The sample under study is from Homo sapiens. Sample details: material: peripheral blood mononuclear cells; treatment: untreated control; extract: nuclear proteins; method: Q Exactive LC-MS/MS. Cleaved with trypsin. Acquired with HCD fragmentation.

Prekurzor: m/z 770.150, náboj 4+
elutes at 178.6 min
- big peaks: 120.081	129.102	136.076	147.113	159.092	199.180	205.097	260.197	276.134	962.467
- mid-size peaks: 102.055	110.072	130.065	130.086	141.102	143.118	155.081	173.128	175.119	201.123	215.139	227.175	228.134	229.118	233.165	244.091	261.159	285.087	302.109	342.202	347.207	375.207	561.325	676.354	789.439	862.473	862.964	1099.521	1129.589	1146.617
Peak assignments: 147.11 is y1, 260.20 is y2, 561.33 is y5, 676.35 is y6, 789.44 is y7, 862.96 is y16 2+, 205.10 is b2, 276.13 is b3, 375.21 is b4, 129.10 is y1-H2O, 130.09 is y1-NH3, 347.21 is a4, 201.12 is int(IN[Deamidated]-CO), 215.14 is int(IT), 228.13 is int(GAV), 229.12 is int(IN[Deamidated]), 233.17 is int(FL-CO), 261.16 is int(FL), 102.06 is E immonium, 110.07 is H immonium, 120.08 is F immonium, 159.09 is W immonium
Interpretation: FGAVFLWDSGSSVGEITGHNKVIN[Deamidated]SVDIK
Estimated confidence: good
Modified residues: deamidation on N24
Formula: C139H213N35O44
Matched intensity: 68%
Backbone bonds with an ion: 9 of 28
Protein's organism: Homo sapiens
Neutral mass: 3076.571 Da
Residues whose order the peaks leave open: F1-G2, F5-V13, G14-V22, S25-D27